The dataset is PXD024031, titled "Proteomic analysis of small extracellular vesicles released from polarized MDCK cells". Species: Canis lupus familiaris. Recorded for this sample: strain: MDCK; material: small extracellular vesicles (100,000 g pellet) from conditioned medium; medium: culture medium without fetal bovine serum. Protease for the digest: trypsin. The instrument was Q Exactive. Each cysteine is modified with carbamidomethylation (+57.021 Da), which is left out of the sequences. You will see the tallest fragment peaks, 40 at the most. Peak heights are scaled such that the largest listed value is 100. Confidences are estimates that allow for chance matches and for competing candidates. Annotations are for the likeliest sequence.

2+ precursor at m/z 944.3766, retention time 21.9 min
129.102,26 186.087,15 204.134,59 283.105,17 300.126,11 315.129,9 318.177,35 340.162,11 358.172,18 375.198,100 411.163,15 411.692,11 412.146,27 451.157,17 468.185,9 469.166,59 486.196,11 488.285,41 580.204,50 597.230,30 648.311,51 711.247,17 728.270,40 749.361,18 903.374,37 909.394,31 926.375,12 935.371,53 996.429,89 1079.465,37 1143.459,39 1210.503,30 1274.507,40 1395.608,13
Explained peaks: 204.13 [y2] | 318.18 [y3] | 375.20 [y4] | 488.29 [y5] | 648.31 [y6] | 749.36 [y7] | 909.39 [y8] | 996.43 [y9] | 1143.46 [y10] | 1274.51 [y11] | 186.09 [b2] | 315.13 [b3] | 486.20 [b5] | 129.10 [y1-H2O] | 358.17 [y4-NH3] | 1079.47 [y10-CH4SO] | 1210.50 [y11-CH4SO] | 411.16 [b4-H2O] | 412.15 [b4-NH3] | 468.19 [b5-H2O] | 469.17 [b5-NH3] | 597.23 [b6-NH3] | 728.27 [b7-NH3] | 935.37 [prec-H2O++]
Plausible peptides:
1. QGENGQMM[Oxidation]SCTCLGNGK (0.99)
PTMs: oxidation on M8
Formula: C70H118N24O29S4
Calculated mass: 1886.7379 Da
Error: +0.4 ppm
Intensity explained: 82%
Observed mass: 1886.739 Da